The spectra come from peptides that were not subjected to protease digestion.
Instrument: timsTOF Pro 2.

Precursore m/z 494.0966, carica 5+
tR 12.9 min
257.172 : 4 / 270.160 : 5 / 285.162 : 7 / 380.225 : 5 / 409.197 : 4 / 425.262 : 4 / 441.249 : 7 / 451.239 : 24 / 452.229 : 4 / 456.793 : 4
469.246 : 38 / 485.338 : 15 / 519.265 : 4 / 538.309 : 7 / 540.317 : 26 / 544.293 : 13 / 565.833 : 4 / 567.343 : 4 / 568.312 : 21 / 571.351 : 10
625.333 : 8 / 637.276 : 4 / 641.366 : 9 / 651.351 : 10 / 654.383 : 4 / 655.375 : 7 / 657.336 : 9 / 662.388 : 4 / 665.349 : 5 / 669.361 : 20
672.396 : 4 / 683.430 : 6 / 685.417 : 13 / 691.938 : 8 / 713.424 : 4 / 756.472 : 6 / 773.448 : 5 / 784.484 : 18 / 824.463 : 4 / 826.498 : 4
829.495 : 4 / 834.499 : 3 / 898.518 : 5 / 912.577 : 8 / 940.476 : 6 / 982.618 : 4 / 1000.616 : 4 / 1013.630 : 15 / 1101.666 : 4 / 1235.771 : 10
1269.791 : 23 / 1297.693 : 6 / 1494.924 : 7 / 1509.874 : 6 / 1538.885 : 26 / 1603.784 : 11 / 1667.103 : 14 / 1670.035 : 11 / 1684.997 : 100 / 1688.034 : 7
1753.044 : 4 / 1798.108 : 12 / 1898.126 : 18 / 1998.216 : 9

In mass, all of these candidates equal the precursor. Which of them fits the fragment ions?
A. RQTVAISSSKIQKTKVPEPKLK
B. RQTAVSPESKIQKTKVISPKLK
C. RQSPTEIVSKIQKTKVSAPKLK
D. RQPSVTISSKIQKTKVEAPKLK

RQPSVTISSKIQKTKVEAPKLK, candidate D. Looking at matched b and y ions, we get 3 for A, 5 for B, 4 for C and 16 for D.

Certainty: near certain
Marked peaks: a2 257.172; b2 285.162; a4 441.249; b4-H2O 451.239; b4-NH3 452.229; y8^2+ 456.793; b4 469.246; y4 485.338; a5 540.317; b5 568.312; y10^2+ 571.351; a6 641.366; b6-H2O 651.351; b6 669.361; y12-NH3^2+ 683.430; y6 685.417; y12^2+ 691.938; y7 784.484; y15-NH3^2+ 834.499; y8 912.577; y9 1013.630; y11 1269.791; y15 1684.997; y16 1798.108; y18 1998.216